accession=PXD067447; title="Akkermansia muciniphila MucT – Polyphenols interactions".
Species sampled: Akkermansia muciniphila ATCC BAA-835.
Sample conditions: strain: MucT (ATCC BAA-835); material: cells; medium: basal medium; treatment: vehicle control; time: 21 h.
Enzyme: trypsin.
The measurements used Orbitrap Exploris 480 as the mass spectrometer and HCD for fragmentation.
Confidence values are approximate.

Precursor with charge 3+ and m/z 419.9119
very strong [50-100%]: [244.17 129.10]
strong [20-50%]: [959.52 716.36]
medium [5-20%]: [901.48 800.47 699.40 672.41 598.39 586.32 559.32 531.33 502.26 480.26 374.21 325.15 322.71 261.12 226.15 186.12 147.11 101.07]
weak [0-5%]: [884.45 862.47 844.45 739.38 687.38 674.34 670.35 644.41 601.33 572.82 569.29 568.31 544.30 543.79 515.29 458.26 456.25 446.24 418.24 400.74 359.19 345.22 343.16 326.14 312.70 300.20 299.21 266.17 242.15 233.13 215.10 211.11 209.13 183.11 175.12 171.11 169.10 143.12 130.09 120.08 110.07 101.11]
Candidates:
1) IGKPYIQVDPK [high, 99%]
PTMs: none
Molecular formula: C59H96N14O16
Bond coverage: 10 of 10
Protein match: Succinate CoA transferase (Amuc_0206, B2UMA1)
Precursor neutral mass: 1256.714 Da
Order taken from the database: none
Interpreted peaks:
  147.11 y1
  244.17 y2
  359.19 y3
  458.26 y4
  586.32 y5
  699.40 y6
  862.47 y7
  959.52 y8
  480.26 y8²⁺
  572.82 y10²⁺
  171.11 b2
  299.21 b3
  559.32 b5
  672.41 b6
  800.47 b7
  400.74 b7²⁺
  129.10 y1-H2O
  130.09 y1-NH3
  226.15 y2-H2O
  568.31 y5-H2O
  569.29 y5-NH3
  844.45 y7-H2O
  143.12 a2
  531.33 a5
  644.41 a6
  186.12 int GK
  215.10 int VD
  233.13 int PY-CO
  242.15 int IQ
  261.12 int PY
  343.16 int QVD
  374.21 int PYI
  446.24 int GKPY
  456.25 int IQVD
  502.26 int PYIQ
  601.33 int PYIQV
  716.36 int PYIQVD
  101.07 Q immonium
  101.11 K immonium